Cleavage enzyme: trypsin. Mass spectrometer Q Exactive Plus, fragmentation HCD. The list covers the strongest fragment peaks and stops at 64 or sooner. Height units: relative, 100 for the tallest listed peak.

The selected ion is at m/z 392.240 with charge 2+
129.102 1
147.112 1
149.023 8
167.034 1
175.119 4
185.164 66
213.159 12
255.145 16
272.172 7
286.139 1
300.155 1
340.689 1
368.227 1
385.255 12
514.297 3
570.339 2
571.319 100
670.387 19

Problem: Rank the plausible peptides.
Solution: {"LVGEIPR": "99%"}

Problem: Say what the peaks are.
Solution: y1 (175.119); y2 (272.172); y3 (385.255); y4 (514.297); y5 (571.319); y6 (670.387); b2 (213.159); y2-NH3 (255.145); y3-NH3 (368.227); a2 (185.164); int(VGE) (286.139); int(GEI) (300.155)

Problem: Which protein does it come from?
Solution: Cell wall hydroxyproline-rich glycoprotein (AXG93_4448s1420, A0A176VFY8), residues 240 to 246.

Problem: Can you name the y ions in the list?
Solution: y1, y2, y3, y4, y5 and y6.

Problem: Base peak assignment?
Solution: Assignment for m/z 571.319: y5, i.e. the last 5 residues (GEIPR), charge 1+.